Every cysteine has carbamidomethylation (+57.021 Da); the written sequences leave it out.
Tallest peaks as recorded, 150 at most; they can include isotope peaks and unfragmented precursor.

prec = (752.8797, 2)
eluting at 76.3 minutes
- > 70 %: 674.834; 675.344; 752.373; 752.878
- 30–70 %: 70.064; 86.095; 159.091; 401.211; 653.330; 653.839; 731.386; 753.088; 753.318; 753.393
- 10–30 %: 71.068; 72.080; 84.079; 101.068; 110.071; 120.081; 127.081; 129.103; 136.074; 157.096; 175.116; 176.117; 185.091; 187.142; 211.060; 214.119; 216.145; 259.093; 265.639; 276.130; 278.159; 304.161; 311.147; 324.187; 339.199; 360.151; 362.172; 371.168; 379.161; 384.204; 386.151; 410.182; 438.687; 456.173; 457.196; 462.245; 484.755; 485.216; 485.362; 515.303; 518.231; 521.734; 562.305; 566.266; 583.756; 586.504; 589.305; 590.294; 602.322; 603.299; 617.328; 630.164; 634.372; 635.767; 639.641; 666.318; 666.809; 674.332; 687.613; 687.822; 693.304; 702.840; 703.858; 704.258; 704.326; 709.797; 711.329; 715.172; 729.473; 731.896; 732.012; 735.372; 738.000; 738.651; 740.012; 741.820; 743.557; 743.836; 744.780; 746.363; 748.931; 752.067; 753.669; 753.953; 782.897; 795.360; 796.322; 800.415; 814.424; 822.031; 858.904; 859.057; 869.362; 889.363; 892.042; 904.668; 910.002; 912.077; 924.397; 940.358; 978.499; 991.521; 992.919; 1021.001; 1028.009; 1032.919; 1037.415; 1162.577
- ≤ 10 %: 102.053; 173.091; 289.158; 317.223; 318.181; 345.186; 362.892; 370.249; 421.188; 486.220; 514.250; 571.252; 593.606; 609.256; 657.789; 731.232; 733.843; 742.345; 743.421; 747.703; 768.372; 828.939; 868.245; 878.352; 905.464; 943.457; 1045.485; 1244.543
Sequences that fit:
1. GVPSWFQIK[Carbamyl]DER: 30%
Neutral mass: 1503.745 Da
Identified fragments: 70.06 [P immonium], 72.08 [V immonium], 86.10 [L/I immonium], 102.05 [E immonium], 120.08 [F immonium], 129.10 [a2], 157.10 [b2], 159.09 [W immonium], 175.12 [y1], 304.16 [y2], 371.17 [internal-PSW], 421.19 [internal-SWF], 590.29 [y4], 666.32 [y10-NH3²⁺], 674.33 [b6], 674.83 [y10²⁺], 752.88 [p²⁺], 978.50 [y7]

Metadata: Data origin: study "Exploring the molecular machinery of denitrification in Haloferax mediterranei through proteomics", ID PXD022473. The material is from Haloferax mediterranei ATCC 33500. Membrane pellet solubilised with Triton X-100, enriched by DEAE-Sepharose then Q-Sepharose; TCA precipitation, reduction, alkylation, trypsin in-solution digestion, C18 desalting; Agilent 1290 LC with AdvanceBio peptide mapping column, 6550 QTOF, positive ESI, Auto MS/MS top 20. Sample details: strain: R-4 (ATCC 33500); material: membrane fraction (detergent micelles); genotype: wild type; treatment: anaerobic with 50 mM nitrate (denitrifying); time: 6 days anaerobic incubation; medium: 20% salt water with 0.5% yeast extract; extract: Triton X-100 solubilised membrane proteins; method: reversed-phase peptide LC, positive ESI QTOF, Auto MS/MS. Protease: trypsin. Dissociation method: CID.